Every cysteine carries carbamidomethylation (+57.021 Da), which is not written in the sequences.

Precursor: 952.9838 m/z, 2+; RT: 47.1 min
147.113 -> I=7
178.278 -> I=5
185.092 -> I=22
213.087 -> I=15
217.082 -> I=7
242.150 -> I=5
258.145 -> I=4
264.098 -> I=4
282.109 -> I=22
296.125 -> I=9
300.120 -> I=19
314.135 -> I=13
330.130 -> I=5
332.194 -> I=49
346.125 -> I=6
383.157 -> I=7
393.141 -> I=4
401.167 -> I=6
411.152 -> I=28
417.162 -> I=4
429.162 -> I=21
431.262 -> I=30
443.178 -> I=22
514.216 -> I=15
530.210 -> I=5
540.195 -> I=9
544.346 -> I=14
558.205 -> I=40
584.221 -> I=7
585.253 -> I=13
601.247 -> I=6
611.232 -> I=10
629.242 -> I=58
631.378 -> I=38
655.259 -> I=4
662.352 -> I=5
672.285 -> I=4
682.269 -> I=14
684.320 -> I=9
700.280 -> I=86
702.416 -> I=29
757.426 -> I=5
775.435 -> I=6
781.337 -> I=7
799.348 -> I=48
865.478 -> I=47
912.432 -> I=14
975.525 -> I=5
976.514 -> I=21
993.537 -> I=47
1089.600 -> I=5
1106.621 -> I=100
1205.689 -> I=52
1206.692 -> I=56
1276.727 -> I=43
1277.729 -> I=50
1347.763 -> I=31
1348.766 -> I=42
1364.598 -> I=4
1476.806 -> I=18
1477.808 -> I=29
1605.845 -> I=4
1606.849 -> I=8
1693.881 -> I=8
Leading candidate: DPSEEAAVLQYASLVGQK (prob. 99%)
Calculated mass: 1903.9527 Da | Error: +0.2 ppm | Intensity explained: 95% | Bonds covered: 15 of 17 | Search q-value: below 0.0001 | Precursor neutral mass: 1903.953 Da | Order taken from the database: D1-P2, G16-Q17
Labelled peaks:
mz,ion
1106.621,y10
700.280,b7
629.242,b6
1206.692,y11 M+1
1205.689,y11
1277.729,y12 M+1
332.194,y3
799.348,b8
993.537,y9
865.478,y8
1276.727,y12
1348.766,y13 M+1
558.205,b5
631.378,y6
1347.763,y13
431.262,y4
702.416,y7
1477.808,y14 M+1
411.152,b4-H2O
185.092,a2
282.109,b3-H2O
443.178,internal PSEE
976.514,y9-NH3
429.162,b4
300.120,b3
1476.806,y14
213.087,b2
514.216,internal PSEEA
544.346,y5
912.432,b9
682.269,b7-H2O
585.253,internal PSEEAA
314.135,internal PSE
611.232,b6-H2O
296.125,internal PSE-H2O
540.195,b5-H2O
1606.849,y15 M+1
217.082,internal SE
147.113,y1
781.337,b8-H2O
346.125,internal SEE
401.167,a4
601.247,a6
975.525,y9-H2O
1089.600,y10-NH3
530.210,a5
242.150,internal LQ
330.130,internal EEA
672.285,a7
1605.845,y15
258.145,y2-NH3
417.162,internal SEEA

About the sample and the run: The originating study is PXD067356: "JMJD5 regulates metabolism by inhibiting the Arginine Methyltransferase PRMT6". Organisms in this study: Homo sapiens and Mus musculus. Protease used: trypsin. The measurements used Orbitrap Fusion Lumos as the mass spectrometer and HCD for fragmentation.